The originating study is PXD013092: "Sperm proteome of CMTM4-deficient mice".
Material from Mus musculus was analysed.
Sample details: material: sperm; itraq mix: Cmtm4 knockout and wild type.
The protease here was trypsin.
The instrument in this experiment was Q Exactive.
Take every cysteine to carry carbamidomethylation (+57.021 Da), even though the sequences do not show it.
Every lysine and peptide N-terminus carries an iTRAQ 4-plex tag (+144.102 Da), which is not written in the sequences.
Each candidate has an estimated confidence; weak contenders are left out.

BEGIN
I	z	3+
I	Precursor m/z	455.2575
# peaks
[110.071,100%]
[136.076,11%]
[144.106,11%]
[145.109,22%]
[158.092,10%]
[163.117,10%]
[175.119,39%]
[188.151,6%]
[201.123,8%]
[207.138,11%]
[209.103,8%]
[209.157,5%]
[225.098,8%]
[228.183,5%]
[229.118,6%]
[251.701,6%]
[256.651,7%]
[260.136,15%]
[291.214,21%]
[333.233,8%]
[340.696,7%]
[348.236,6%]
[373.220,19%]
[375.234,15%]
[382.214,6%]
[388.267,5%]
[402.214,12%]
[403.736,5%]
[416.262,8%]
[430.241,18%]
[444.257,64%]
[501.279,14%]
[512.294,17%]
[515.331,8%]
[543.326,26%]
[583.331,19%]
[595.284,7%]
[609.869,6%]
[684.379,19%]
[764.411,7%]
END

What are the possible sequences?
  DLAVHTAHSLR	firm, 99%

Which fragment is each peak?
110.071 [Imm-H], 145.109 [intact tag], 158.092 [y1-17], 175.119 [y1], 201.123 [int(SL)], 209.103 [int(AH)], 225.098 [int(HS)], 256.651 [y4(2+)], 260.136 [b1], 340.696 [b5(2+)], 373.220 [b2], 375.234 [y3], 382.214 [b6-18(2+)], 402.214 [y7-18(2+)], 416.262 [a3], 444.257 [b3], 512.294 [y4], 515.331 [a4], 543.326 [b4], 583.331 [y5], 684.379 [y6]

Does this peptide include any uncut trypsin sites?
None were missed.

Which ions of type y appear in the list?
y1, y3, y4, y5 and y6.

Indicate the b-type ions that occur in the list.
b1, b2, b3, b4 and b5.